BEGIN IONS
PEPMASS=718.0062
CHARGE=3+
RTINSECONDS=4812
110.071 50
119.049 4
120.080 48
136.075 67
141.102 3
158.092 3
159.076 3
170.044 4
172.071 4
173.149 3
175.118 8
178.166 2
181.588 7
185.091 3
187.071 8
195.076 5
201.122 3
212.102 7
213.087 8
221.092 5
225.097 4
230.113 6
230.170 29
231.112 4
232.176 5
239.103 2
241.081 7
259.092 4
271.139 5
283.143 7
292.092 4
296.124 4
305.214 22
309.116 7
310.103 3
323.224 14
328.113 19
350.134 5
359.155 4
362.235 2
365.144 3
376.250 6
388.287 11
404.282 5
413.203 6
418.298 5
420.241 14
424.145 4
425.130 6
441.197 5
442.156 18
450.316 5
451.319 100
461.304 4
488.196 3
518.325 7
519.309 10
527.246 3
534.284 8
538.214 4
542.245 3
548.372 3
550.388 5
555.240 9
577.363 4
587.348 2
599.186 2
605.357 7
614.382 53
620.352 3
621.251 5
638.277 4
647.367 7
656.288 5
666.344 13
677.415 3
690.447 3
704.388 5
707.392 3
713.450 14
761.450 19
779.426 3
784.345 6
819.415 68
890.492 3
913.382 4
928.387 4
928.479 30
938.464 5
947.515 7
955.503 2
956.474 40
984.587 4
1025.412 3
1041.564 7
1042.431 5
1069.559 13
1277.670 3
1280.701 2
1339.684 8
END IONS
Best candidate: NPDDITQEEYGEFYK[+304.2071], 0.99
Formula: C90[13C]7H139N19[15N]2O34
Precursor mass error: -0.1 ppm
Share of listed intensity explained: 44%
Bonds covered: 12 of 14
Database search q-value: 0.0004
Protein: Heat shock protein HSP 90-beta (Hsp90ab1, P11499)
Species: Mus musculus
Peak identities:
m/z 451.319: y1
m/z 614.382: y2
m/z 761.450: y3
m/z 890.492: y4
m/z 947.515: y5
m/z 212.102: b2
m/z 442.156: b4
m/z 555.240: b5
m/z 656.288: b6
m/z 784.345: b7
m/z 913.382: b8
m/z 1042.431: b9
m/z 195.076: b2-NH3
m/z 309.116: b3-H2O
m/z 310.103: b3-NH3
m/z 424.145: b4-H2O
m/z 425.130: b4-NH3
m/z 538.214: b5-NH3
m/z 638.277: b6-H2O
m/z 1025.412: b9-NH3
m/z 527.246: a5
m/z 328.113: PDD internal
m/z 350.134: EYG internal
m/z 359.155: TQE internal
m/z 441.197: PDDI internal
m/z 488.196: TQEE internal
m/z 542.245: PDDIT internal
m/z 120.080: imm(F)
m/z 136.075: imm(Y)
m/z 305.214: whole tag

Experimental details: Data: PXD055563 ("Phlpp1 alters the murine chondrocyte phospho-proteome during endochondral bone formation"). The sample was sourced from Mus musculus. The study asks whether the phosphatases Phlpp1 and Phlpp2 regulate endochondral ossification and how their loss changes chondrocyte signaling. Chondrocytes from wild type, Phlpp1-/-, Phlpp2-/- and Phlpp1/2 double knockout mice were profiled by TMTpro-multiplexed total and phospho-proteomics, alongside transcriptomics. The sample: material: chondrocytes; extract: total protein (unenriched); fraction: 05. Protease used: trypsin. Acquisition instrument: Orbitrap Fusion Lumos.